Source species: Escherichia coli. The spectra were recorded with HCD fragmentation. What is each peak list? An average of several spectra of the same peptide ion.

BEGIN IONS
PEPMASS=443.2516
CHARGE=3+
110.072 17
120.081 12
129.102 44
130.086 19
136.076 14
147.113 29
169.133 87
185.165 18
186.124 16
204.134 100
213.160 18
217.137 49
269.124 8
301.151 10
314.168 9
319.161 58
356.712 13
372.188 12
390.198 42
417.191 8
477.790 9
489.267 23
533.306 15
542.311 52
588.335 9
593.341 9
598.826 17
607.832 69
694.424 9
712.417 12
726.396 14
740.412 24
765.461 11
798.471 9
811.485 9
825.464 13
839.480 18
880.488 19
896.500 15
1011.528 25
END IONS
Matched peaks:
ion	m/z
y1-H2O	129.102
y1-NH3	130.086
y1	147.113
internal IV-CO	185.165
y2-H2O	186.124
y2	204.134
internal IV	213.160
a2	217.137
y3-H2O	301.151
b5 2+	314.168
y3	319.161
y4-H2O	372.188
y4	390.198
internal MER	417.191
y9 2+	477.790
y5	489.267
y10-H2O 2+	533.306
y10 2+	542.311
y6	588.335
y11-H2O 2+	598.826
y11 2+	607.832
a6	712.417
b6	740.412
y8	798.471
a7	811.485
b7	839.480
Top candidate: LMERPIVVAN[Deamidated]GK 0.99
PTMs: deamidation on N10 | Explained intensity: 73% | Source protein: Uncharacterized protein YfgD (yfgD, P76569) | Protein positions: 93-104 | Protein's organism: Escherichia coli | Order taken from the database: none